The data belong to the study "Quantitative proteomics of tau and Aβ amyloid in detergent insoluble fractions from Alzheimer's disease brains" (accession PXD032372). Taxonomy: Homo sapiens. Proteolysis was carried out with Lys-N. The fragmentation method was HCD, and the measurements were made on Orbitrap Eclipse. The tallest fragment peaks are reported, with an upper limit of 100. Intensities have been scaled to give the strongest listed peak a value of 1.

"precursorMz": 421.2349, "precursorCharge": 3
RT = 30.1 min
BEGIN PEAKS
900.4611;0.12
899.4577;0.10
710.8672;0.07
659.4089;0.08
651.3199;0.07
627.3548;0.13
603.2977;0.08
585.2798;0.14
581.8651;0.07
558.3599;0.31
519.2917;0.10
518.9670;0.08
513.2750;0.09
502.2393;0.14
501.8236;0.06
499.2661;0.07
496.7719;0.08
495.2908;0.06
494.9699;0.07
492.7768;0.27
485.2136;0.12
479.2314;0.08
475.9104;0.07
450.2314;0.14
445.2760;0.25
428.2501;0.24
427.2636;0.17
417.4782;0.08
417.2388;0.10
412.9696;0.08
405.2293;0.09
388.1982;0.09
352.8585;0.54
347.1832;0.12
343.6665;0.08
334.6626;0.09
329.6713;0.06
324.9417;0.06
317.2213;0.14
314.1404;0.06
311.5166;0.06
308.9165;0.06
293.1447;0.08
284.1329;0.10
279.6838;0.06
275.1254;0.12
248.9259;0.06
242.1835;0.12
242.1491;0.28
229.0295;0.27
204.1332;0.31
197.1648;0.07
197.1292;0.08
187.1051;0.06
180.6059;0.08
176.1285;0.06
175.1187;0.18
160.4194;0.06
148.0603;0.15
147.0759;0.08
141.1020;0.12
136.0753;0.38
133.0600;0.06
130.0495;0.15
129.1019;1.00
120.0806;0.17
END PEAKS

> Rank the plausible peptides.
KC(cam)VNTTLQIKG
Match probability: 99%

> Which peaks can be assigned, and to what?
y5 558.3599
y2 204.1332
y4 445.2760
y4-NH3 428.2501
y4-H2O 427.2636
y3 317.2213
b4 502.2393
b5-H2O 585.2798
b4-NH3 485.2136
b3 388.1982
b6-H2O++ 343.6665
b5 603.2977
y6 659.4089
b5-H2O++ 293.1447
y5++ 279.6838
y2-NH3 187.1051

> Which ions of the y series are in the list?
y2, y3, y4, y5 and y6.

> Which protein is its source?
Adenylyl cyclase-associated protein 1 (CAP1, Q01518), residues 355 to 365.

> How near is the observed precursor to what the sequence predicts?
The error is -2.5 ppm relative to the theoretical m/z of 421.2359.